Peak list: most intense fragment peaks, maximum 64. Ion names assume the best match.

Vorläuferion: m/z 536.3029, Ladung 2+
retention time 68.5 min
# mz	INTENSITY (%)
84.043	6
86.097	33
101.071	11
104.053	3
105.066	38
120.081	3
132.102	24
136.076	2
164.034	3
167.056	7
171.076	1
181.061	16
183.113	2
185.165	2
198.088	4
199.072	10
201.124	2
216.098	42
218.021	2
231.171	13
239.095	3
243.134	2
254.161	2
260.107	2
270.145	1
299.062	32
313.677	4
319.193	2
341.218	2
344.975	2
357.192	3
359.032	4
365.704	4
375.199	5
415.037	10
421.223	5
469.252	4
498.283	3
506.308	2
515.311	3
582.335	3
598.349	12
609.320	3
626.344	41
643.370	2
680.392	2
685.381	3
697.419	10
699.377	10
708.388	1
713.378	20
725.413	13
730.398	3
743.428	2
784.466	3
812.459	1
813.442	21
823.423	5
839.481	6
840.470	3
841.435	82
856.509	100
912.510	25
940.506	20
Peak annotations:
immonium Q-17	84.043
immonium L/I	86.097
immonium Q	101.071
immonium M	104.053
y1	132.102
b2-18	198.088
b2-17	199.072
b2	216.098
y2	231.171
internal PR	254.161
internal MQ	260.107
y3-18	341.218
b6^2	357.192
b7^2	421.223
b4	469.252
internal PRIM	498.283
b5	582.335
internal PRIMQ	626.344
a6	685.381
b6	713.378
internal PRIMQV	725.413
a7	813.442
b7-18	823.423
y7-17	839.481
b7	841.435
y7	856.509
a8	912.510
b8	940.506
Plausible peptides:
* SQPRIMQVI - firm
Elemental formula: C46H82N14O13S
Monoisotopic mass: 1070.5906 Da
Precursor mass error: +0.6 ppm
Explained intensity: 71%
Source protein: Phospholipid phosphatase-related protein type 4 (PLPPR4, Q7Z2D5)
Location: 572-580
Taxon: Homo sapiens
Neutral mass: 1070.591 Da
Residues the ladder does not order: S1-Q2, P3-R4

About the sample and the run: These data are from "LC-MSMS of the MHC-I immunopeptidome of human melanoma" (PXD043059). The biological source of the sample is Homo sapiens. Sample conditions: extract: MHC class I immunoprecipitated peptides. The analysis was done without digesting the sample with a protease. What were the spectra measured on? orbitrap.